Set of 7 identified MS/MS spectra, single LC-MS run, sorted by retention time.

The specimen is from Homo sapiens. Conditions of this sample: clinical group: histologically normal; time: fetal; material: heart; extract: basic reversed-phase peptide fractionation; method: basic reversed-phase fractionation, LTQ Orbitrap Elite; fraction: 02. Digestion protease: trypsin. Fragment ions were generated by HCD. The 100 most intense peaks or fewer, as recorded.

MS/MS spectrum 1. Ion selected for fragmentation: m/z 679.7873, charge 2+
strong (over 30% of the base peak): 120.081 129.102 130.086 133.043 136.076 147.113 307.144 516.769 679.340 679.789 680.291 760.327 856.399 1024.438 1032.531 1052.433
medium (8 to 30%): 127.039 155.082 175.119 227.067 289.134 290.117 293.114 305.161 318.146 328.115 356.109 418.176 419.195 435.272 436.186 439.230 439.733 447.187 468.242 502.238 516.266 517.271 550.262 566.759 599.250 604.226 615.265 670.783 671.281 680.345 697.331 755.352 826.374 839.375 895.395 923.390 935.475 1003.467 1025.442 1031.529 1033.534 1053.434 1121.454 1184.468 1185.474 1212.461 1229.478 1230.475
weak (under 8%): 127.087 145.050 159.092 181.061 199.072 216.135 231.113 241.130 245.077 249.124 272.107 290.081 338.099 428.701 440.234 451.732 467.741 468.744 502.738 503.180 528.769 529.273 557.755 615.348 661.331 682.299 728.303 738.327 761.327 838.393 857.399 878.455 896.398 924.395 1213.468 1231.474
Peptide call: [Gln->pyro-Glu]-QDEFTRYEC[Carbamidomethyl]K
Match probability: 0.99
PTMs: cyclisation to pyroglutamate on the N-terminus and carbamidomethylation on C9 | Matched intensity: 66% | Cleavages seen: 8 of 9 | Protein: Titin (TTN, Q8WZ42) | Species: Homo sapiens
Peak labels: 120.081 = immonium F, 129.102 = y1-H2O, 130.086 = y1-NH3, 133.043 = immonium C(cam), 136.076 = immonium Y, 147.113 = y1, 199.072 = a2, 227.067 = b2, 231.113 = FT-H2O internal, 245.077 = DE internal, 249.124 = FT internal, 289.134 = y2-H2O, 290.081 = EC[Carbamidomethyl] internal, 290.117 = y2-NH3, 293.114 = YE internal, 307.144 = y2, 328.115 = a3, 338.099 = b3-H2O, 356.109 = b3, 418.176 = y3-H2O, 428.701 = y6 2+, 436.186 = y3, 502.238 = y7 2+, 502.738 = y7 2+ isotope, 503.180 = b4, 550.262 = TRYE internal, 557.755 = y8-H2O 2+, 566.759 = y8 2+, 599.250 = y4, 604.226 = b5, 615.265 = y9-H2O 2+, 670.783 = p-H2O 2+, 671.281 = p-H2O 2+ isotope, 679.789 = p 2+, 680.291 = p 2+ isotope, 738.327 = y5-NH3, 755.352 = y5, 760.327 = b6, 761.327 = b6 isotope, 838.393 = y6-H2O, 839.375 = y6-NH3, 856.399 = y6, 857.399 = y6 isotope, 895.395 = a7, 896.398 = a7 isotope, 923.390 = b7, 924.395 = b7 isotope, 1003.467 = y7, 1024.438 = a8, 1025.442 = a8 isotope, 1052.433 = b8, 1053.434 = b8 isotope, 1184.468 = a9, 1185.474 = a9 isotope, 1212.461 = b9, 1213.468 = b9 isotope

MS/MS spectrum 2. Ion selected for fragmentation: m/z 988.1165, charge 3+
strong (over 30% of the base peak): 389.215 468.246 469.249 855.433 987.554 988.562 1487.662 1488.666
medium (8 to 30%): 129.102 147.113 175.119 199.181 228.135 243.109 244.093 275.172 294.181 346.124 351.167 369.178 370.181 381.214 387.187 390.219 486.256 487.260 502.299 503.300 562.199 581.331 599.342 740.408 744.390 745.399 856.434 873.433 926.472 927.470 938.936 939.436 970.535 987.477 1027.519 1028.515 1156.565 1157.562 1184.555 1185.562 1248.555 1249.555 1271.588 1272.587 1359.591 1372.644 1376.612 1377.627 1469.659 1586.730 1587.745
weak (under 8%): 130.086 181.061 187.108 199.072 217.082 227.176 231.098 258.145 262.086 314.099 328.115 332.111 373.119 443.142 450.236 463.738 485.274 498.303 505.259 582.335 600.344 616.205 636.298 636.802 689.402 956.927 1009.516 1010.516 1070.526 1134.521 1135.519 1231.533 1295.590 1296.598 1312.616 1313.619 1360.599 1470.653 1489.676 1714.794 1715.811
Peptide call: LLDRNQDATEDTDVQNM[Oxidation]NEYLSSFK
Match probability: 0.99
PTMs: oxidation on M17 | Matched intensity: 64% | Cleavages seen: 20 of 24 | Protein: Chromodomain-helicase-DNA-binding protein 3 (CHD3, Q12873) | Species: Homo sapiens
Peak labels: 129.102 = y1-H2O, 130.086 = y1-NH3, 147.113 = y1, 199.072 = DT-H2O internal, 199.181 = a2, 217.082 = DT internal, 227.176 = b2, 228.135 = VQ internal, 231.098 = TE internal, 243.109 = NQ internal, 244.093 = QD internal, 262.086 = NM[Oxidation] internal, 294.181 = y2, 314.099 = DTD-H2O internal, 328.115 = TED-H2O internal, 332.111 = DTD internal, 346.124 = TED internal, 381.214 = y3, 450.236 = y4-H2O, 463.738 = b8 2+, 468.246 = y4, 469.249 = y4 isotope, 498.303 = b4, 505.259 = b9-H2O 2+, 581.331 = y5, 582.335 = y5 isotope, 636.298 = b11 2+, 636.802 = b11 2+ isotope, 740.408 = b6, 744.390 = y6, 745.399 = y6 isotope, 855.433 = b7, 856.434 = b7 isotope, 873.433 = y7, 926.472 = b8, 927.470 = b8 isotope, 1009.516 = b9-H2O, 1010.516 = b9-H2O isotope, 1027.519 = b9, 1028.515 = b9 isotope, 1134.521 = y9, 1135.519 = y9 isotope, 1156.565 = b10, 1157.562 = b10 isotope, 1184.555 = y10-CH4SO, 1185.562 = y10-CH4SO isotope, 1231.533 = y10-NH3, 1248.555 = y10, 1249.555 = y10 isotope, 1271.588 = b11, 1272.587 = b11 isotope, 1312.616 = y11-CH4SO, 1313.619 = y11-CH4SO isotope, 1359.591 = y11-NH3, 1360.599 = y11-NH3 isotope, 1372.644 = b12, 1376.612 = y11, 1377.627 = y11 isotope, 1469.659 = b13-H2O, 1470.653 = b13-H2O isotope, 1487.662 = b13, 1488.666 = b13 isotope, 1489.676 = b13 2nd isotope, 1586.730 = b14, 1587.745 = b14 isotope, 1714.794 = b15, 1715.811 = b15 isotope

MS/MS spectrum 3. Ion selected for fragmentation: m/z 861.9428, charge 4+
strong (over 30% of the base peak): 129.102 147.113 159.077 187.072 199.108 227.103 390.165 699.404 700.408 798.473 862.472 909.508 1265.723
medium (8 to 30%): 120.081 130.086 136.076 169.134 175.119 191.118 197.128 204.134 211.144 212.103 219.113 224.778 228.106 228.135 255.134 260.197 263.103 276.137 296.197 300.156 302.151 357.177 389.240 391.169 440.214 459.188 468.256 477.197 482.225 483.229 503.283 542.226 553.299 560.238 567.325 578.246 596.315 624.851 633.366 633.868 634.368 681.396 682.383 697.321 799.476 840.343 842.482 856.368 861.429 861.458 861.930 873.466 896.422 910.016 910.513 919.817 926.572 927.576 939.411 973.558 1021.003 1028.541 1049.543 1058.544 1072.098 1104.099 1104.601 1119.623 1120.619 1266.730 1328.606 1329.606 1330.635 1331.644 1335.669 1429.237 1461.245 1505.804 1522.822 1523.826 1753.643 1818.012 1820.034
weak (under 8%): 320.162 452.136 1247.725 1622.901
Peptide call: DALPEYSTFDVNM[Oxidation]KPVVQEPNQKVPVNELK
Match probability: 0.90
PTMs: oxidation on M13 | Matched intensity: 56% | Cleavages seen: 14 of 29 | Protein: Large ribosomal subunit protein bL19m (MRPL19, P49406) | Species: Homo sapiens
Peak labels: 120.081 = immonium F, 129.102 = y1-H2O, 130.086 = y1-NH3, 136.076 = immonium Y, 147.113 = y1, 159.077 = a2, 187.072 = b2, 260.197 = y2, 296.197 = PVV internal, 300.156 = b3, 357.177 = VQE internal, 389.240 = y3, 390.165 = PEY internal, 391.169 = PEY internal isotope, 440.214 = PVNE internal, 468.256 = PNQK internal, 477.197 = PEYS internal, 503.283 = y4, 553.299 = PVVQE internal, 567.325 = PNQKV internal, 578.246 = PEYST internal, 624.851 = y11-NH3 2+, 633.366 = y11 2+, 633.868 = y11 2+ isotope, 634.368 = y11 2+ 2nd isotope, 681.396 = y6-H2O, 682.383 = y6-NH3, 699.404 = y6, 700.408 = y6 isotope, 798.473 = y7, 799.476 = y7 isotope, 909.508 = y16 2+, 910.016 = y16 2+ isotope, 910.513 = y16 2+ 2nd isotope, 926.572 = y8, 927.576 = y8 isotope, 973.558 = y17 2+, 1072.098 = y19-CH4SO 2+, 1104.099 = y19 2+, 1104.601 = y19 2+ isotope, 1265.723 = y11, 1266.730 = y11 isotope, 1505.804 = y13-NH3, 1522.822 = y13, 1523.826 = y13 isotope, 1818.012 = y16

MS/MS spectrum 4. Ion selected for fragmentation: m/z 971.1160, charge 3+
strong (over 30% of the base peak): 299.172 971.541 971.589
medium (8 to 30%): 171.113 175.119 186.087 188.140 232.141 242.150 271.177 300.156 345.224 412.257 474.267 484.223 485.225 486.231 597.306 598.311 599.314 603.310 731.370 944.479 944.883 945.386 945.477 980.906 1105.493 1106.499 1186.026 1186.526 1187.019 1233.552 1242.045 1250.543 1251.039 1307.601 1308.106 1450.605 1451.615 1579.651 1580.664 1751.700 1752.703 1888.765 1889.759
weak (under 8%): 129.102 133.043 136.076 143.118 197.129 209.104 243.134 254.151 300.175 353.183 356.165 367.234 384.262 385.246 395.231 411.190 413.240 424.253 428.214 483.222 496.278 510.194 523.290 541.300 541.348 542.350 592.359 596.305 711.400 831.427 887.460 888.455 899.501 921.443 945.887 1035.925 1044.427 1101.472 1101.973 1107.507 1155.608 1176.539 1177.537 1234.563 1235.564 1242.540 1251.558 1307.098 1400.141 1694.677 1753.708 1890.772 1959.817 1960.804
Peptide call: LGQLEGLLQAHGDEGC[Carbamidomethyl]GAC[Carbamidomethyl]GGVQ[Deamidated]EELGR
Match probability: 0.99
PTMs: carbamidomethylation on C16, carbamidomethylation on C19 and deamidation on Q23 | Matched intensity: 58% | Cleavages seen: 21 of 27 | Protein: EMILIN-1 (EMILIN1, Q9Y6C2) | Species: Homo sapiens
Peak labels: 133.043 = immonium C(cam), 143.118 = a2, 171.113 = b2, 175.119 = y1, 186.087 = GQ internal, 209.104 = AH internal, 232.141 = y2, 242.150 = QL internal, 243.134 = LE internal, 271.177 = a3, 299.172 = b3, 300.156 = LEG internal, 300.175 = b3 isotope, 345.224 = y3, 384.262 = a4, 395.231 = b4-NH3, 412.257 = b4, 413.240 = LEGL internal, 428.214 = GQLE internal, 474.267 = y4, 523.290 = b5-H2O, 541.300 = b5, 603.310 = y5, 711.400 = b7, 731.370 = b14 2+, 831.427 = y7, 944.883 = y18 2+, 945.386 = y18 2+ isotope, 945.887 = y18 2+ 2nd isotope, 1035.925 = y20-NH3 2+, 1044.427 = y20 2+, 1105.493 = y10, 1106.499 = y10 isotope, 1107.507 = y10 2nd isotope, 1176.539 = y11, 1177.537 = y11 isotope, 1186.026 = y23 2+, 1186.526 = y23 2+ isotope, 1187.019 = y23 2+ 2nd isotope, 1233.552 = y12, 1234.563 = y12 isotope, 1235.564 = y12 2nd isotope, 1242.045 = y24-NH3 2+, 1242.540 = y24-NH3 2+ isotope, 1250.543 = y24 2+, 1251.039 = y24 2+ isotope, 1307.098 = y25 2+, 1307.601 = y25 2+ isotope, 1308.106 = y25 2+ 2nd isotope, 1450.605 = y14, 1451.615 = y14 isotope, 1579.651 = y15, 1580.664 = y15 isotope, 1694.677 = y16, 1751.700 = y17, 1752.703 = y17 isotope, 1753.708 = y17 2nd isotope, 1888.765 = y18, 1889.759 = y18 isotope, 1890.772 = y18 2nd isotope, 1959.817 = y19, 1960.804 = y19 isotope

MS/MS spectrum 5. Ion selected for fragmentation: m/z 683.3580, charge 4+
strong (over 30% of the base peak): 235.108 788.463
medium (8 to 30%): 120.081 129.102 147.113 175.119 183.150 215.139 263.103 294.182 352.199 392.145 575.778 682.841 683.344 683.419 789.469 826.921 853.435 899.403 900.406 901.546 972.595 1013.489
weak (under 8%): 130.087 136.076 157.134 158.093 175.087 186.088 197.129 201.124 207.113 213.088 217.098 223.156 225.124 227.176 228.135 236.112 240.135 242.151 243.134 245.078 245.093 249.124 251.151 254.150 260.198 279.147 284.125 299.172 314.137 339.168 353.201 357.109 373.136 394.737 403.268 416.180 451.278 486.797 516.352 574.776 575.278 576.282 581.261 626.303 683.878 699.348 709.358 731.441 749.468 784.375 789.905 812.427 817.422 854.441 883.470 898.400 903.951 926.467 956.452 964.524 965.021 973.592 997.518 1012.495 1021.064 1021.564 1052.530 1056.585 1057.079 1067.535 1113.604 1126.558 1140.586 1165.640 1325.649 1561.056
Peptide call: DFELNALNARIEDEQALGSQLQKK
Match probability: 0.99
PTMs: none | Matched intensity: 51% | Cleavages seen: 13 of 23 | Protein: Myosin-7 (MYH7, P12883) | Species: Homo sapiens
Peak labels: 120.081 = immonium F, 129.102 = y1-H2O, 130.087 = y1-NH3, 147.113 = y1, 158.093 = NA-CO internal, 186.088 = NA internal, 215.139 = EL-CO internal, 225.124 = EL-H2O internal, 228.135 = LN internal, 235.108 = a2, 236.112 = a2 isotope, 242.151 = QL internal, 243.134 = EL internal, 245.078 = ED internal, 245.093 = b2-H2O, 263.103 = b2, 299.172 = LNA internal, 373.136 = DEQ internal, 392.145 = b3, 394.737 = y7 2+, 403.268 = y3, 451.278 = y8 2+, 486.797 = y9 2+, 516.352 = y4, 731.441 = y6, 788.463 = y7, 789.469 = y7 isotope, 901.546 = y8, 964.524 = y17 2+, 965.021 = y17 2+ isotope, 972.595 = y9, 973.592 = y9 isotope, 1021.064 = y18 2+, 1021.564 = y18 2+ isotope, 1056.585 = y19 2+, 1057.079 = y19 2+ isotope, 1113.604 = y20 2+, 1126.558 = b10-H2O

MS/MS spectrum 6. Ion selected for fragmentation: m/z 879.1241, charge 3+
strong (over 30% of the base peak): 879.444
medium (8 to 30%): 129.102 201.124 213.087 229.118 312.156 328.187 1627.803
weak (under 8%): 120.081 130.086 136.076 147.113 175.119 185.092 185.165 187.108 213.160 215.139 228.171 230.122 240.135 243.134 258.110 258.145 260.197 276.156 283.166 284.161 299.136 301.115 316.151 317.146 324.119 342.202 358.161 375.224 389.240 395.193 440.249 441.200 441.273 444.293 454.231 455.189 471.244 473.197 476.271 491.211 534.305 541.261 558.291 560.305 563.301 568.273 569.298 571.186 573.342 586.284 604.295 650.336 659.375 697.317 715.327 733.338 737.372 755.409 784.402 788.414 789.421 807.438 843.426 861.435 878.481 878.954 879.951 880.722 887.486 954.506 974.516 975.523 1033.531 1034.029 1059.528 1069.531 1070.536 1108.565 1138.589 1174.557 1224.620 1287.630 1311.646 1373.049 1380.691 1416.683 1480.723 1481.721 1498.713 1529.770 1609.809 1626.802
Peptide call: DLVIEPDVKPAFSSYSVQ[Deamidated]VGQDLK
Match probability: 0.99
PTMs: deamidation on Q18 | Matched intensity: 39% | Cleavages seen: 16 of 23 | Protein: Titin (TTN, Q8WZ42) | Species: Homo sapiens
Peak labels: 120.081 = immonium F, 129.102 = y1-H2O, 130.086 = y1-NH3, 136.076 = immonium Y, 147.113 = y1, 201.124 = a2, 229.118 = b2, 230.122 = b2 isotope, 260.197 = y2, 301.115 = GQD internal, 312.156 = PDV internal, 316.151 = SVQ[Deamidated] internal, 328.187 = b3, 342.202 = VIE internal, 375.224 = y3, 440.249 = PDVK internal, 441.200 = EPDV internal, 441.273 = b4, 560.305 = y5, 569.298 = y10 2+, 604.295 = y11-NH3 2+, 659.375 = y6, 788.414 = y7, 789.421 = y7 isotope, 887.486 = y8, 974.516 = y9, 975.523 = y9 isotope, 1033.531 = y19 2+, 1034.029 = y19 2+ isotope, 1224.620 = y11, 1311.646 = y12, 1626.802 = y15, 1627.803 = y15 isotope

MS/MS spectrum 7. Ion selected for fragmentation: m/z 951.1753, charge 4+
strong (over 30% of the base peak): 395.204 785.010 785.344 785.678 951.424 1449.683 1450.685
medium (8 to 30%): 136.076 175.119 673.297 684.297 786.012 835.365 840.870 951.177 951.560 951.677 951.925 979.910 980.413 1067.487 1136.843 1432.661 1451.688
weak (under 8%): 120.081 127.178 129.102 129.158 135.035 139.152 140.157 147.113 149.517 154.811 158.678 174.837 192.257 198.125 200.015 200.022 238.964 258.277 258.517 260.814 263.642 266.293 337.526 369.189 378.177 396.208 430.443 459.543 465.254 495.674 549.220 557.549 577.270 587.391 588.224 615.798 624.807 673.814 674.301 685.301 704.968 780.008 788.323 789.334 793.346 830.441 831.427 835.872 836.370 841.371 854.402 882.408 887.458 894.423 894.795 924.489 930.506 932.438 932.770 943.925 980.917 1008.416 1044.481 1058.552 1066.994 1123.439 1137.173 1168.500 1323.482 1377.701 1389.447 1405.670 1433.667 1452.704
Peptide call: RGGPPFAFVEFEDPRDAEDAVYGRDGYDYDGYR
Match probability: 0.90
PTMs: none | Matched intensity: 65% | Cleavages seen: 11 of 32 | Protein: Serine/arginine-rich splicing factor 1 (SRSF1, Q07955) | Species: Homo sapiens
Peak labels: 120.081 = immonium F, 136.076 = immonium Y, 175.119 = y1, 369.189 = DPR internal, 378.177 = y3-NH3, 395.204 = y3, 396.208 = y3 isotope, 465.254 = b5, 673.297 = y5, 674.301 = y5 isotope, 684.297 = PRDAED internal, 685.301 = PRDAED internal isotope, 785.010 = y20 3+, 785.344 = y20 3+ isotope, 785.678 = y20 3+ 2nd isotope, 786.012 = y20 3+ 3rd isotope, 788.323 = y6, 830.441 = b8, 835.365 = y14 2+, 835.872 = y14 2+ isotope, 836.370 = y14 2+ 2nd isotope, 951.177 = p 4+, 1008.416 = y8, 1058.552 = b10, 1066.994 = b19 2+, 1067.487 = b19 2+ isotope, 1123.439 = y9, 1168.500 = y20-NH3 2+, 1432.661 = b13-NH3, 1433.667 = b13-NH3 isotope, 1449.683 = b13, 1450.685 = b13 isotope, 1451.688 = b13 2nd isotope